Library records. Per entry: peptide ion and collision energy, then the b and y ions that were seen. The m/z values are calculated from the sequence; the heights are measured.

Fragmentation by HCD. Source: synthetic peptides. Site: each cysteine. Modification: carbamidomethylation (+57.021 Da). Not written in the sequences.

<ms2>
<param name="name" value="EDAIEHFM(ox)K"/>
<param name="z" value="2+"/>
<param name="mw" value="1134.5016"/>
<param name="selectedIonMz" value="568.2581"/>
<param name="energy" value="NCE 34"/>
<productMz>147.113 245.077 294.148 316.114 441.217 578.276 707.318 820.402 842.368 989.403</productMz>
<i>100 36 16 31 22 32 33 19 8 20</i>
<ann>"y(1)" "b(2)" "y(2)" "b(3)" "y(3)" "y(4)" "y(5)" "y(6)" "b(7)" "b(8)"</ann>
</ms2>

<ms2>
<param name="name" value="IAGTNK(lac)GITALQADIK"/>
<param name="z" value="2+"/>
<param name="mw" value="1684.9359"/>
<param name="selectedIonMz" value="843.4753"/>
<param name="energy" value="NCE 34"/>
<productMz>147.113 185.128 242.150 260.197 343.198 375.224 414.235 446.261 457.241 574.320 657.357 687.404 714.378 758.441 859.488 972.572 1029.594 1229.710 1343.753 1501.822</productMz>
<i>27 24 18 30 16 14 7 28 8 17 10 22 10 23 77 18 100 25 13 6</i>
<ann>"y(1)" "b(2)" "b(3)" "y(2)" "b(4)" "y(3)" "b(8)^2" "y(4)" "b(5)" "y(5)" "b(6)" "y(6)" "b(7)" "y(7)" "y(8)" "y(9)" "y(10)" "y(11)" "y(12)" "y(14)"</ann>
</ms2>

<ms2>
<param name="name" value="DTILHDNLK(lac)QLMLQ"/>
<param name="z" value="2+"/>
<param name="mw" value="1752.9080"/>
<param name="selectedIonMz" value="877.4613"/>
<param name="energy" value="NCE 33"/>
<productMz>147.076 217.082 260.160 330.166 391.201 443.250 561.793 580.309 625.822 682.364 695.336 809.379 922.463 1122.579 1250.638 1363.722 1494.762 1607.846</productMz>
<i>100 8 89 11 11 3 33 14 29 27 16 31 82 73 89 48 19 4</i>
<ann>"y(1)" "b(2)" "y(2)" "b(3)" "y(3)" "b(4)" "b(9)^2" "b(5)" "b(10)^2" "b(11)^2" "b(6)" "b(7)" "b(8)" "b(9)" "b(10)" "b(11)" "b(12)" "b(13)"</ann>
</ms2>

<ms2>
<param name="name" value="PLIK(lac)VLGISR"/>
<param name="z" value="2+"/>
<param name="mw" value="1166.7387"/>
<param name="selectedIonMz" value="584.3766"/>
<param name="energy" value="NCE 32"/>
<productMz>175.119 211.144 262.151 273.174 322.708 324.228 375.235 422.766 432.257 479.308 524.344 535.850 545.341 623.413 644.409 736.497 793.518 844.525 906.602 957.609 1070.693</productMz>
<i>13 100 14 2 1 20 5 5 34 17 25 1 51 13 56 3 2 76 1 72 19</i>
<ann>"y(1)" "b(2)" "y(2)" "y(5)^2" "y(6)^2" "b(3)" "y(3)" "y(7)^2" "y(4)" "y(8)^2" "b(4)" "y(9)^2" "y(5)" "b(5)" "y(6)" "b(6)" "b(7)" "y(7)" "b(8)" "y(8)" "y(9)"</ann>
</ms2>

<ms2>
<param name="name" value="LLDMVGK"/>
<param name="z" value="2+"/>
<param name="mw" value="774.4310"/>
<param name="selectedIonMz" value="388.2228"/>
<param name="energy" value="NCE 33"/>
<productMz>147.113 204.134 227.175 303.203 342.202 434.243 549.270 662.354</productMz>
<i>39 100 9 47 6 21 46 25</i>
<ann>"y(1)" "y(2)" "b(2)" "y(3)" "b(3)" "y(4)" "y(5)" "y(6)"</ann>
</ms2>

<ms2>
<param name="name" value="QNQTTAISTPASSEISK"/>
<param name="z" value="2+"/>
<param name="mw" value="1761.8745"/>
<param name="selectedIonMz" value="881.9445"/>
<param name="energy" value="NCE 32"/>
<productMz>147.113 234.145 243.109 347.229 371.167 460.240 476.271 563.304 573.263 644.300 646.341 650.336 757.384 817.915 818.425 844.416 919.473 945.464 1006.505 1119.589 1190.626 1291.674 1392.722</productMz>
<i>14 12 28 3 18 2 14 11 4 18 2 12 3 4 100 1 26 1 74 35 41 33 17</i>
<ann>"y(1)" "y(2)" "b(2)" "y(3)" "b(3)" "y(9)^2" "y(4)" "y(5)" "b(5)" "b(6)" "y(13)^2" "y(6)" "b(7)" "y(16)^2" "y(8)" "b(8)" "y(9)" "b(9)" "y(10)" "y(11)" "y(12)" "y(13)" "y(14)"</ann>
</ms2>

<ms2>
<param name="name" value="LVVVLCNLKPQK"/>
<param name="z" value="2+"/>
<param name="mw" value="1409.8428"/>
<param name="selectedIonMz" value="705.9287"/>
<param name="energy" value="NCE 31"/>
<productMz>147.113 213.160 275.171 312.228 364.227 372.224 411.297 444.242 500.319 500.784 524.381 550.318 599.852 613.403 649.387 684.411 727.446 798.454 887.477 911.538 1000.561 1099.629 1136.686 1198.698 1264.745 1297.766</productMz>
<i>21 100 7 68 1 55 25 4 19 11 8 15 20 6 7 2 12 4 37 8 41 29 1 18 1 1</i>
<ann>"y(1)" "b(2)" "y(2)" "b(3)" "y(6)^2" "y(3)" "b(4)" "y(7)^2" "y(4)" "y(8)^2" "b(5)" "y(9)^2" "y(10)^2" "y(5)" "y(11)^2" "b(6)" "y(6)" "b(7)" "y(7)" "b(8)" "y(8)" "y(9)" "b(10)" "y(10)" "b(11)" "y(11)"</ann>
</ms2>